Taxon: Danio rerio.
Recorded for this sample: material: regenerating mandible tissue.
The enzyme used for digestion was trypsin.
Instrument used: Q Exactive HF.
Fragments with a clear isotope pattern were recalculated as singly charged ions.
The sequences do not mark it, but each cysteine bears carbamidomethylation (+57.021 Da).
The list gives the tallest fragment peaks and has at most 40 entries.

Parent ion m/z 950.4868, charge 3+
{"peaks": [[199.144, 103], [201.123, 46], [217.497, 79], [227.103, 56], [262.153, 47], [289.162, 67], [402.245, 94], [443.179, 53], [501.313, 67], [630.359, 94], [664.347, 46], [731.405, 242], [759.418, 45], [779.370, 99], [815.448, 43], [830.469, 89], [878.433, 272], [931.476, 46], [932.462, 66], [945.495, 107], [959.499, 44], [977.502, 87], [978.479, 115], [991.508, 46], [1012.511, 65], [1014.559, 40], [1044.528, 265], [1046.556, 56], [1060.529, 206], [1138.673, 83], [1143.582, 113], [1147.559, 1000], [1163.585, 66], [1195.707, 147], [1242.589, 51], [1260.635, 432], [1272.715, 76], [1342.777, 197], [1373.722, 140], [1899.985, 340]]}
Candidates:
1. VVIGGPGSFYWQGQLISDDVTEVINR (99%)
Modified residues: none; Chemical formula: C129H197N33O40; Precursor error: -0.3 ppm; Share of listed intensity explained: 54%; Bond coverage: 14 of 25; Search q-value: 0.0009; Protein match: Integrin alpha V (itgav, Q3LTM3); Position in protein: 195-220; Precursor neutral mass: 2848.439 Da
Fragment matches: b2 199.14, int IS 201.12, y2 289.16, y3 402.25, y4 501.31, y5 630.36, y6 731.41, y7 830.47, y8 945.50, b10-H2O 959.50, b10 977.50, y9 1060.53, y10 1147.56, b11 1163.59, y11 1260.64, y12 1373.72